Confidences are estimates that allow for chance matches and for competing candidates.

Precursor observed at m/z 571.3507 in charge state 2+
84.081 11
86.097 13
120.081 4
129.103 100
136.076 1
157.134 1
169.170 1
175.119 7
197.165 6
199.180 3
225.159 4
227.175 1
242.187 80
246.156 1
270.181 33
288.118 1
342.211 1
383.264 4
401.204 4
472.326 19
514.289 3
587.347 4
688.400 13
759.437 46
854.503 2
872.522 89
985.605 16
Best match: [+57.0215]-VLIATDLLAR
How sure: fairly confident, 85%
Molecular formula: C51H92N14O15 | Monoisotopic mass: 1140.6867 Da | Precursor mass error: +0.2 ppm | Share of listed intensity explained: 93% | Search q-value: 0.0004 | Measured neutral mass: 1140.687 Da
Assignments: L/I immonium (86.097) | a1 (129.103) | y1 (175.119) | LI-CO internal (199.180) | LI internal (227.175) | a2 (242.187) | y2 (246.156) | b2 (270.181) | ATD internal (288.118) | y3-NH3 (342.211) | b3 (383.264) | IATD internal (401.204) | y4 (472.326) | y5 (587.347) | y6 (688.400) | y7 (759.437) | y8-H2O (854.503) | y8 (872.522) | y9 (985.605)

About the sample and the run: The specimen is from Verticillium dahliae JR2. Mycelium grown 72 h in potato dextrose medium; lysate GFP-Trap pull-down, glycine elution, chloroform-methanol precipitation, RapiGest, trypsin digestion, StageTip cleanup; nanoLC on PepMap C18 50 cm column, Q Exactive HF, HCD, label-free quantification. Sample conditions: strain: JR2; material: mycelium; medium: potato dextrose medium; time: 72 h growth; extract: GFP-Trap affinity pull-down. Enzymatic digestion was performed using trypsin. Data were collected on Q Exactive HF. Peaks come from MaxQuant's processed lists, in which most multiply charged fragments are given as 1+.